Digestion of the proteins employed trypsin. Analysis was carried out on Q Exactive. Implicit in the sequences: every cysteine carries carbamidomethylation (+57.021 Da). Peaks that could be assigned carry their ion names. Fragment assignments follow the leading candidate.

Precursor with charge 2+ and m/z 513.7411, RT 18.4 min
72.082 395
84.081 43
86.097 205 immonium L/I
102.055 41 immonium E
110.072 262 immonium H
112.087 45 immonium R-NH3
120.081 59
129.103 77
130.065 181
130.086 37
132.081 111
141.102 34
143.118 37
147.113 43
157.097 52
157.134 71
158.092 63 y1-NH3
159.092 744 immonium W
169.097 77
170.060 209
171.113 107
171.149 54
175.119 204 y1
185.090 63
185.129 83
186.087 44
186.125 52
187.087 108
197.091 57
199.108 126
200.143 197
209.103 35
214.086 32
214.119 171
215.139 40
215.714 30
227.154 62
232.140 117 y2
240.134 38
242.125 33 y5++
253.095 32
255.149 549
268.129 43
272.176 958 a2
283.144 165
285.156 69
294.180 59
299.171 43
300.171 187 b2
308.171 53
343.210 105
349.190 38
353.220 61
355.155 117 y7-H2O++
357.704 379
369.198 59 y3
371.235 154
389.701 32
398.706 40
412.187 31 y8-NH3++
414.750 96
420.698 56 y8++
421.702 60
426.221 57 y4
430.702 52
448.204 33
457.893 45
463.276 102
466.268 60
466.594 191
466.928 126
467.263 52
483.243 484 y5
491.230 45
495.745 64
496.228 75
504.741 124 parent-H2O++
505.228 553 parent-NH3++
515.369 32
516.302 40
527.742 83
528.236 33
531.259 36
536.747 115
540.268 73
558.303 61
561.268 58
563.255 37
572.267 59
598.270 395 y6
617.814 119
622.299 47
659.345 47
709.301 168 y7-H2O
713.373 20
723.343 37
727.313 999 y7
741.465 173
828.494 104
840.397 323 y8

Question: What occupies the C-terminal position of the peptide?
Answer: Arginine, symbol R.

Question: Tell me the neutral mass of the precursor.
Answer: 1025.468 Da, calculated as (m/z − 1.00728) × 2.

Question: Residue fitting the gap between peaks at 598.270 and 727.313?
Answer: Gap: 129.043 | Match: glutamate (E) | Residue mass: 129.043

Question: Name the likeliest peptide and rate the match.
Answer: WLEDGGHGR, probability 0.99

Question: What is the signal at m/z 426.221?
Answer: For m/z 426.221, the assignment is y4: the last 4 residues (GHGR), charge 1+.

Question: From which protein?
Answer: Leucine--tRNA ligase (leuS, Q0RCJ1), residues 608 to 616.

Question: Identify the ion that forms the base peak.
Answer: m/z 727.313 is identified as y7, representing the last 7 residues (EDGGHGR), charge 1+.